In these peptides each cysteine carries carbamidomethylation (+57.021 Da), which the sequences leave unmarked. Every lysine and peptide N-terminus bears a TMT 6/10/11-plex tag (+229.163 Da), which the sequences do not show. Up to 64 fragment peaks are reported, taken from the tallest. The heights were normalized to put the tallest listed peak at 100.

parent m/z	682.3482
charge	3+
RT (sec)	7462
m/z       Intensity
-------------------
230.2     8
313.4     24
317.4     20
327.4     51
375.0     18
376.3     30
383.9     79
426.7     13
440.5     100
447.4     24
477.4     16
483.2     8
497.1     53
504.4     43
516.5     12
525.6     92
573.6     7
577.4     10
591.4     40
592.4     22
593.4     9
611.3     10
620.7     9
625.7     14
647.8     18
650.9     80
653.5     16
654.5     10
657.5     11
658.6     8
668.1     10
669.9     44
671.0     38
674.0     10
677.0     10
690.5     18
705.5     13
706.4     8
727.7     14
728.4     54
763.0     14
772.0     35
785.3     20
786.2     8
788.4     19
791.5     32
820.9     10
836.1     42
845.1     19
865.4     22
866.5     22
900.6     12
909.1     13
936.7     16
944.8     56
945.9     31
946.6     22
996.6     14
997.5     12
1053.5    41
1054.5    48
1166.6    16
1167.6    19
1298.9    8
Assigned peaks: 477.4 [y4+]; 705.5 [y6+ +LD]; 865.4 [y7+ +C]; 996.6 [y8+ +M]; 1053.5 [y9+ +G]; 1166.6 [y10+ +L]; 653.5 [b4+]; 327.4 [b4++]; 383.9 [b5++ +L]; 440.5 [b6++ +L]; 497.1 [b7++ +L]; 525.6 [b8++ +G]; 727.7 [b11++ +MCL]; 785.3 [b12++ +D]; 820.9 [b13++ +A]; 900.6 [b14++ +C]; 516.5 [b3+ or b8-H2O++]; 706.4 [y6+ isotope]
Candidate: ANTHLLLGMCLDACAR, very high, 99%
Mods: only the fixed ones
Calculated monoisotopic mass: 2044.0219 Da
Explained intensity: 36%
Backbone bonds with an ion: 11 of 15
Protein match: Tetratricopeptide repeat protein 19, mitochondrial (TTC19, Q6DKK2)
Species: Homo sapiens
Measured neutral mass: 2044.023 Da
Stretches of unproven order: A1-H4, A15-R16

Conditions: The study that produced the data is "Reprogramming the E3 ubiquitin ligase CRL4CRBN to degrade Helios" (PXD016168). The sample is from Homo sapiens. Recorded for this sample: run type: fraction series; strain: Jurkat; material: cells; health: T-cell acute lymphoblastic leukemia cell line; time: 4 hours; tmt channels: vehicle (DMSO) x3, ALV1 1 µM, ALV2 1 µM; fraction: 20. The peptides come from proteins digested with trypsin. Fragmentation was carried out by CID, with Orbitrap Fusion Lumos as the instrument. The fragment scans are low resolution (about ±0.5 m/z).